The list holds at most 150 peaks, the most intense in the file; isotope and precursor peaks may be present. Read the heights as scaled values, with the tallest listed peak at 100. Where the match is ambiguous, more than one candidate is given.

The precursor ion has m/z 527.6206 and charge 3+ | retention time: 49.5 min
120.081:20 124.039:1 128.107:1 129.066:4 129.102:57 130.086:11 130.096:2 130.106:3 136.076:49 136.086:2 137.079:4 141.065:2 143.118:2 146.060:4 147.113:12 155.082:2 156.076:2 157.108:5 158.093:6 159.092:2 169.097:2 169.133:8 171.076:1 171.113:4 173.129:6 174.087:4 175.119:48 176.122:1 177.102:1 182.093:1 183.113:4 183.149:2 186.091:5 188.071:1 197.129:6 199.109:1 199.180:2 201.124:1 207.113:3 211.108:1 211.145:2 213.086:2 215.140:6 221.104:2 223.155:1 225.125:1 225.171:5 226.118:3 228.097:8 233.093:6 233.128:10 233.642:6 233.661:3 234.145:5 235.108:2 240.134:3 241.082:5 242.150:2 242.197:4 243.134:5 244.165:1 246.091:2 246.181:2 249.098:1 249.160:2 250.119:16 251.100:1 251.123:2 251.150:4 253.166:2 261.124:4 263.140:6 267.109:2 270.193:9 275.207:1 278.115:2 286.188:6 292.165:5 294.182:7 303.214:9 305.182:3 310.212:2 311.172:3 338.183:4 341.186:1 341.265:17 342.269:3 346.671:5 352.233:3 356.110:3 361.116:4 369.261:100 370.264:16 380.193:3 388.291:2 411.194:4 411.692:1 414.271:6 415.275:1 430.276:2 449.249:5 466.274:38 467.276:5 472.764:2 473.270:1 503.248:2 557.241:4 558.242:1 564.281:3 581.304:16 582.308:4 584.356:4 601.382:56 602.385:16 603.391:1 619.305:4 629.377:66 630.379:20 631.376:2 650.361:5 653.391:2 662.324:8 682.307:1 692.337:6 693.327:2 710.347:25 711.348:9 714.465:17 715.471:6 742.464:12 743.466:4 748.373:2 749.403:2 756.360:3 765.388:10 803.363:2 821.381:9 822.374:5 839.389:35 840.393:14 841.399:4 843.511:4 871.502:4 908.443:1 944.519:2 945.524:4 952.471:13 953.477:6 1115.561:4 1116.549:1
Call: RLVPYLEEDYKR - 99%
Elemental formula: C72H113N19O21
Calculated mass: 1579.8358 Da
Precursor mass error: +2.6 ppm
Share of listed intensity explained: 68%
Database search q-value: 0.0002
Source protein: Ornithine cyclodeaminase (arcB, Q73J22)
Order not shown by the fragments: R1-L2
Peak annotations: imm. Y 136.076, imm. Y isotope 137.079, y1-H2O 157.108, y1-NH3 158.093, int. VP-CO 169.133, y1 175.119, y1 isotope 176.122, int. VP 197.129, int. LE-CO 215.140, int. LE-H2O 225.125, int. PY-CO 233.128, y3 2+ 233.642, b4 2+ 233.661, a2 242.197, int. LE 243.134, b2-NH3 253.166, int. PY 261.124, b2 270.193, y2-NH3 286.188, int. YK 292.165, y2 303.214, int. LVP 310.212, a3 341.265, a3 isotope 342.269, y5-H2O 2+ 346.671, b3-NH3 352.233, b3 369.261, b3 isotope 370.264, y6-H2O 2+ 411.194, y6-H2O 2+ isotope 411.692, y3-NH3 449.249, y3 466.274, y3 isotope 467.276, int. PYLE 503.248, y4-NH3 564.281, y4 581.304, y4 isotope 582.308, a5 601.382, a5 isotope 602.385, a5 2nd isotope 603.391, b5 629.377, b5 isotope 630.379, b5 2nd isotope 631.376, y5-H2O 692.337, y5-NH3 693.327, y5 710.347, y5 isotope 711.348, a6 714.465, a6 isotope 715.471, b6 742.464, b6 isotope 743.466, y6-H2O 821.381, y6 839.389, y6 isotope 840.393, y6 2nd isotope 841.399, a7 843.511, b7 871.502, y7 952.471, y7 isotope 953.477, b9 1115.561
Looks chimeric with: NSLQIEHFFHTHGEQASK (4+, m/z 528.26): y1 147.113, y2 234.145, y3 305.182, y6 619.305, y7 756.360, b9 1116.549

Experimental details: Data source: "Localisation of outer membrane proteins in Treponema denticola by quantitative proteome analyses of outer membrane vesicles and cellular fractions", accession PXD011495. Biological source: Treponema denticola ATCC 35405. Conditions of this sample: strain: ATCC 35405. Digestion enzyme: trypsin. Mass spectrometer: Q Exactive.